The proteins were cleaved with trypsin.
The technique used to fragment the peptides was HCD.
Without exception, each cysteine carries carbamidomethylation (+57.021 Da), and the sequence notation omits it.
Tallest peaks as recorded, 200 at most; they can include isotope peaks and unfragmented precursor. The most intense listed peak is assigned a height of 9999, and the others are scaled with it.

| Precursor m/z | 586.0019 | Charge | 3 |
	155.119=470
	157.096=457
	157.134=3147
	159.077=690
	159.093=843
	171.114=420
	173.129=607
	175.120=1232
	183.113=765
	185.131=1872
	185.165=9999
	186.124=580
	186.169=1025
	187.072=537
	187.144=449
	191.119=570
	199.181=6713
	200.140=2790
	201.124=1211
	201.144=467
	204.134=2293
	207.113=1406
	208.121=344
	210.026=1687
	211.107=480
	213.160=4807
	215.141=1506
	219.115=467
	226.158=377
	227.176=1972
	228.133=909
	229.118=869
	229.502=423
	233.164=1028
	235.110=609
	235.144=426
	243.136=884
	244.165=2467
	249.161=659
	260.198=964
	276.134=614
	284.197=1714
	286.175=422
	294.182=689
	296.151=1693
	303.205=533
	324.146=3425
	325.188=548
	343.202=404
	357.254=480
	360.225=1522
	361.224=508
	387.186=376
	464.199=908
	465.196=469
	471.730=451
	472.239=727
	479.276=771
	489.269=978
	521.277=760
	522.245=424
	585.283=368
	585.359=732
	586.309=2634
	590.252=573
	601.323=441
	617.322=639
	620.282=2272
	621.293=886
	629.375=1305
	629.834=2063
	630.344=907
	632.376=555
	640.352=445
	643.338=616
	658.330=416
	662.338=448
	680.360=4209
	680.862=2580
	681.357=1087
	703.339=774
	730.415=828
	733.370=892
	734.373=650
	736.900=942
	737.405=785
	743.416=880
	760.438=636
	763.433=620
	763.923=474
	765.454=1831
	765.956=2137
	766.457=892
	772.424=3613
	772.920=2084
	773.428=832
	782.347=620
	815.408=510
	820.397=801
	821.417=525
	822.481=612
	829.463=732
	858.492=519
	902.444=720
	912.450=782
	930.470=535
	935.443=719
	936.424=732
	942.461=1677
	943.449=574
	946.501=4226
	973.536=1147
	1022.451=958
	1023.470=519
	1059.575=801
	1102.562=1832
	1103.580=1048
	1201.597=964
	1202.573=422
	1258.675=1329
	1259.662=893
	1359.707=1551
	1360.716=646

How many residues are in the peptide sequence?
Length: 17 residues.

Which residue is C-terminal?
K, that is, lysine.

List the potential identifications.
#1 VLAITGVEDKLQEGVGK (confidence 0.99)

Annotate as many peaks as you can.
y(2): 204.134
y(3): 303.205
y(4): 360.225
y(5): 489.269
y(6): 617.322
y(7): 730.415
y(8): 858.492
y(9): 973.536
y(10): 1102.562
y(11) 2+: 601.323
y(12): 1258.675
y(12) 2+: 629.834
y(13): 1359.707
y(13) 2+: 680.360
y(14) 2+: 736.900
y(15) 2+: 772.424
b(2): 213.160
b(3): 284.197
y(2)-H2O: 186.124
y(3)-NH3: 286.175
y(4)-NH3: 343.202
y(5)-NH3: 472.239
b(8)-H2O: 765.454
a(2): 185.165
internal-TGVE: 387.186
a(2) M+1: 186.169
y(13) 2+ M+1: 680.862
y(14) 2+ M+1: 737.405
b(8)-H2O M+1: 766.457
y(15) 2+ M+1: 772.920
y(15) 2+ M+2: 773.428
y(13) M+1: 1360.716

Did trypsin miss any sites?
missed=1; after K10.